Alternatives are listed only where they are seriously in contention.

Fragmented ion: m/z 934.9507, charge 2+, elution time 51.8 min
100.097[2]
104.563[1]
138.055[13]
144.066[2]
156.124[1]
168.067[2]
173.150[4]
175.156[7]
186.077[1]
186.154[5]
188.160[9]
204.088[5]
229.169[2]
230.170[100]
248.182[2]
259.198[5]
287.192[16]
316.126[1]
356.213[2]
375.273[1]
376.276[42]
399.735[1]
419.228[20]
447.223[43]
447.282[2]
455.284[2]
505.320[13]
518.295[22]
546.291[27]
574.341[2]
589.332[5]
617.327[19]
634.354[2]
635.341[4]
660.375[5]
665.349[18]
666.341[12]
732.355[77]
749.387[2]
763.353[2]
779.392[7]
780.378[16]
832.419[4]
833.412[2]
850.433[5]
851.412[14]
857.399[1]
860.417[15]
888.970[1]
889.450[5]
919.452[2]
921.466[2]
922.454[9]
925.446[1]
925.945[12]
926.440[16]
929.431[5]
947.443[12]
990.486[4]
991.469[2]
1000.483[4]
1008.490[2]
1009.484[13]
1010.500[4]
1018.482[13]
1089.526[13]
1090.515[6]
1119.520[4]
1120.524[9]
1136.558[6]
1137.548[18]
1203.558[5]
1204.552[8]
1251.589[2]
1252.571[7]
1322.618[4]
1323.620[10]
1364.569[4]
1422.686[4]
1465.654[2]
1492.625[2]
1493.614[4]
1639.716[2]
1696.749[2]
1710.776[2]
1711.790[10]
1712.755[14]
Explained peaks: {"376.28": "y1 +K(+229.16)", "505.32": "y2 +E", "665.35": "y3 +C(+57.02)", "780.38": "y4 +N(+0.98)", "851.41": "y5 +A", "922.45": "y6 +A", "1009.48": "y7 +S", "1137.55": "y8 +Q", "1252.57": "y9 +D", "1323.62": "y10 +A", "1422.69": "y11 +V", "287.19": "b1 +(+229.16)-G", "447.22": "b2 +C(+57.02)", "546.29": "b3 +V", "617.33": "b4 +A", "732.36": "b5 +D", "860.42": "b6 +Q", "947.44": "b7 +S", "1018.48": "b8 +A", "1089.53": "b9 +A", "1204.55": "b10 +N(+0.98)", "1364.57": "b11 +C(+57.02)", "1493.61": "b12 +E", "763.35": "y4-NH3", "833.41": "y5-H2O", "991.47": "y7-H2O", "1119.52": "y8-H2O", "1120.52": "y8-NH3", "929.43": "b7-H2O", "1000.48": "b8-H2O", "259.20": "a1", "419.23": "a2", "518.30": "a3", "589.33": "a4", "832.42": "a6", "919.45": "a7", "990.49": "a8", "925.95": "prec-H2O++", "926.44": "prec-NH3++", "230.17": "cleaved tag"}
Putative peptide: (+229.16)-GC(+57.02)VADQSAAN(+0.98)C(+57.02)EK(+229.16), high, 99%
PTMs: a TMT 6/10/11-plex tag on the N-terminus, carbamidomethylation on C2, deamidation on N10, carbamidomethylation on C11 and a TMT 6/10/11-plex tag on K13
Chemical formula: C69[13C]8H127N19[15N]2O28S2
Calculated monoisotopic mass: 1867.8810 Da
Precursor mass error: +3.1 ppm
Backbone bonds with an ion: 12 of 12
From protein: Albumin (ALB, P49064)
Position in protein: 76-88
Protein's organism: Felis catus
Neutral mass: 1867.887 Da

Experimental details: This one is from Felis catus. Sample conditions: material: serum. Digestion enzyme: trypsin. These spectra were measured on Q Exactive.